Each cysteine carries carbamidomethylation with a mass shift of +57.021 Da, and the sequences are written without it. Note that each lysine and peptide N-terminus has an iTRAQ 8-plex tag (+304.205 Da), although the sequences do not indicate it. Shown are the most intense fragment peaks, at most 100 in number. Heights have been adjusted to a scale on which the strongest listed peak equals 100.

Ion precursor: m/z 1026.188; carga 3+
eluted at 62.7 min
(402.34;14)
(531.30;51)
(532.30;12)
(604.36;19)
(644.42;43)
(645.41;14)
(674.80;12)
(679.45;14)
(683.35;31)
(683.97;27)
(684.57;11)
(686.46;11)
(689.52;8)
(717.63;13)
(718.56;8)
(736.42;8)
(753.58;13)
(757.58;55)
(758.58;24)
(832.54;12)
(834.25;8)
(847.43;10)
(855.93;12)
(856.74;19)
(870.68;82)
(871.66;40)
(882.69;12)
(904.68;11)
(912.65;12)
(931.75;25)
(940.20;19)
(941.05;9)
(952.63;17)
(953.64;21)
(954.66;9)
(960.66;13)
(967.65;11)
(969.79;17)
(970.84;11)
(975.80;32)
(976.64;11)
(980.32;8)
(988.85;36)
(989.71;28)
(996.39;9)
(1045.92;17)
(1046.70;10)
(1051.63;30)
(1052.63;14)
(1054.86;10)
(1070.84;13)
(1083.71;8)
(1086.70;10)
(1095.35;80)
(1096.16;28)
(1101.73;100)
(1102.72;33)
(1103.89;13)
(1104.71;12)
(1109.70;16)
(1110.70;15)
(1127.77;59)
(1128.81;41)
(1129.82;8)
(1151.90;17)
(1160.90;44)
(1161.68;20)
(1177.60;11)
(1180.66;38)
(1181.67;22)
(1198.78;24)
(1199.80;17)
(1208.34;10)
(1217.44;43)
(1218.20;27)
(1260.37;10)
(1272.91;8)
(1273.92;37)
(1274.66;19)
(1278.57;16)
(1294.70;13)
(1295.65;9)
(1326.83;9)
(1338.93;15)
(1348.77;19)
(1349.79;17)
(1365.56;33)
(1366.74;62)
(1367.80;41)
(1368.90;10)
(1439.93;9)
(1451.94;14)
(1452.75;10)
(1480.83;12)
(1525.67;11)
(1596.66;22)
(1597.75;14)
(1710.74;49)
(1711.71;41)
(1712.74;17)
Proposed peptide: DCVGSEVENACANPAAGTVILLENLR
Confidence in the match: 90%
Modified residues: only the fixed ones
Calculated monoisotopic mass: 3075.5272 Da
Intensity explained: 60%
Backbone bonds with an ion: 20 of 25
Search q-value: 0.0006
Protein: Phosphoglycerate kinase 1 (Pgk1, P16617)
Measured neutral mass: 3075.542 Da
Order not fixed by the main ion series: D1-V3, S5-V7, N24-L25
Identified fragments: 402.34 y3, 531.30 y4, 532.30 y4 13C, 644.42 y5, 645.41 y5 13C, 679.45 b3, 683.97 y13^2, 736.42 b4, 757.58 y6, 758.58 y6 13C, 855.93 b13^2, 856.74 y16^2, 870.68 y7, 871.66 y7 13C, 904.68 b14^2, 940.20 b15^2 or y18-H2O^2, 952.63 b6 or y8-NH3, 969.79 y8, 970.84 y8 13C, 975.80 b16^2, 1051.63 b7, 1052.63 b7 13C, 1054.86 b18^2 or y20-NH3^2, 1070.84 y9, 1095.35 b19-H2O^2, 1109.70 y10-H2O, 1127.77 y10, 1128.81 y10 13C, 1160.90 b20^2, 1180.66 b8, 1181.67 b8 13C, 1198.78 y11, 1208.34 b21-H2O^2, 1217.44 b21^2, 1273.92 b22^2, 1294.70 b9, 1295.65 b9 13C, 1365.56 b10, 1366.74 y13, 1367.80 y13 13C, 1451.94 b25^2, 1480.83 y14, 1525.67 b11, 1596.66 b12, 1597.75 b12 13C, 1710.74 b13, 1711.71 b13 13C

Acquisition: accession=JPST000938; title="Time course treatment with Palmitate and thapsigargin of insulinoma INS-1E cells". The sample is from Rattus rattus. Experimental condition: material: INS-1E insulinoma cells; strain: INS-1E. Digestion was done with trypsin. Instrument = LTQ Orbitrap Velos; fragmentation = CID. Expect fragment mass errors of up to 0.5 m/z.